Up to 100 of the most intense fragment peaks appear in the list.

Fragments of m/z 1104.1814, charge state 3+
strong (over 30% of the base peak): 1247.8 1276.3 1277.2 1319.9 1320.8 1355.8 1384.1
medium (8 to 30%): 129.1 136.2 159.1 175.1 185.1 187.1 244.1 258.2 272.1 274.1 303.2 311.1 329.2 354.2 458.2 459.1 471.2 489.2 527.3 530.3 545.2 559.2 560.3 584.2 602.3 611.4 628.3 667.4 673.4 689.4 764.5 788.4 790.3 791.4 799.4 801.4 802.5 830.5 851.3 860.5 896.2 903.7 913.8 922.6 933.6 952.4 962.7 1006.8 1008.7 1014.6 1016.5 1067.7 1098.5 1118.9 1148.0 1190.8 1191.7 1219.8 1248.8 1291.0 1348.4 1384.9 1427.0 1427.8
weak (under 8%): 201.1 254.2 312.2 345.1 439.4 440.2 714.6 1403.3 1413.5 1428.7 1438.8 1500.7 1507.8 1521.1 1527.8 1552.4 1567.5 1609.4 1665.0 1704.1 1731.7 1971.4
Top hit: (ac)-AASGESGASGGGGSTEEAFMTFYSEVKQIEKR
P(correct): 99%
Modifications: acetylation on the N-terminus
Molecular formula: C140H216N38O53S
Calculated monoisotopic mass: 3309.5096 Da
Matched intensity: 45%
Backbone bonds with an ion: 16 of 31
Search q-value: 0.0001
Protein: DnaJ homolog subfamily C member 8 (Dnajc8, Q6NZB0)
Species: Mus musculus
Explained peaks: 136.2 -> Imm-Y; 175.1 -> y1; 185.1 -> b2; 244.1 -> a3; 254.2 -> b3-H2O; 272.1 -> b3; 303.2 -> y2; 311.1 -> b4-H2O; 329.2 -> b4; 458.2 -> b5; 459.1 -> b5 13C; 527.3 -> b6-H2O or y4-H2O; 545.2 -> b6 or y4; 584.2 -> b7-H2O; 602.3 -> b7; 673.4 -> y5; 764.5 -> y12²⁺; 799.4 -> b10-H2O; 801.4 -> y6; 851.3 -> y23³⁺; 903.7 -> y14²⁺; 1016.5 -> b22²⁺; 1118.9 -> y18²⁺; 1190.8 -> y20²⁺; 1247.8 -> y22²⁺; 1276.3 -> y23²⁺; 1319.9 -> y24²⁺ or b27²⁺; 1384.1 -> b28²⁺ or y26²⁺; 1527.8 -> y12

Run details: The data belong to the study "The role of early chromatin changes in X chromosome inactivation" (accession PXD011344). Origin (species): Mus musculus. Recorded for this sample: strain: TX1072 female embryonic stem cell line or derived clone; material: embryonic stem cell nuclear extract; extract: anti-FLAG immunoprecipitation, on-bead digest. enzyme=trypsin. Note that the data were acquired on Orbitrap Fusion with HCD fragmentation. MS2 resolution: low (0.5 m/z tolerance).